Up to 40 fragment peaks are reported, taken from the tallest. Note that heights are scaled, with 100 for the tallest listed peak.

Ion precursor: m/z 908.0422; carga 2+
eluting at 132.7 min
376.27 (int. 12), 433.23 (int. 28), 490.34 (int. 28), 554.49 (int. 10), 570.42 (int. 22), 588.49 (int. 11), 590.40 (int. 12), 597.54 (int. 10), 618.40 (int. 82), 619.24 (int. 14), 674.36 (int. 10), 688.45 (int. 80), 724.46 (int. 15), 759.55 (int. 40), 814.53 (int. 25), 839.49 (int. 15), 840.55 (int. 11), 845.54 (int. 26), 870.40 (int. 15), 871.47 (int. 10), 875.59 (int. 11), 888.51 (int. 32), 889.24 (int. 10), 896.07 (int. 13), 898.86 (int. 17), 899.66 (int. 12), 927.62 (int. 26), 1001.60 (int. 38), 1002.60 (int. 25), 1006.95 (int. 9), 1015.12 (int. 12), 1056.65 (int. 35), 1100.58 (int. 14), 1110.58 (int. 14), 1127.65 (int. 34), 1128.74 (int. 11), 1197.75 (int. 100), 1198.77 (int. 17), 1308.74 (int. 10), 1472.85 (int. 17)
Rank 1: [TMT6plex]-IFQPVIEAPGASK[TMT6plex]
Estimated confidence: almost certain, 99%
Modifications: a TMT 6/10/11-plex tag on the N-terminus and a TMT 6/10/11-plex tag on K13 | Elemental formula: C79[13C]8H141N17[15N]2O22 | Explained intensity: 73% | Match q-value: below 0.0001 | Source protein: Death-inducer obliterator 1 (DIDO1, Q9BTC0) | Position in protein: 384-396 | Neutral mass: 1814.070 Da | Residues whose order the peaks leave open: P9-S12
Annotated peaks:
y1	376.27
y5	688.45
y6	759.55
y7	888.51
y8	1001.60
y9	1100.58
y10	1197.75
y12	1472.85
b2	490.34
b3	618.40
b5	814.53
b6	927.62
b7	1056.65
b8	1127.65
y11-17	1308.74
b8-17	1110.58
a3	590.40
precursor-18^2	898.86
b3 isotope	619.24
y8 isotope	1002.60
b8 isotope	1128.74
y10 isotope	1198.77

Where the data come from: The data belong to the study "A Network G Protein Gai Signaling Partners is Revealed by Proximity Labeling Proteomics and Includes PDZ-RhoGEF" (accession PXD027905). Sample from Homo sapiens. The sample was digested using trypsin. Fragmentation was carried out by CID, with Orbitrap Fusion as the instrument. Fragment masses are of low resolution, good to about 0.5 m/z.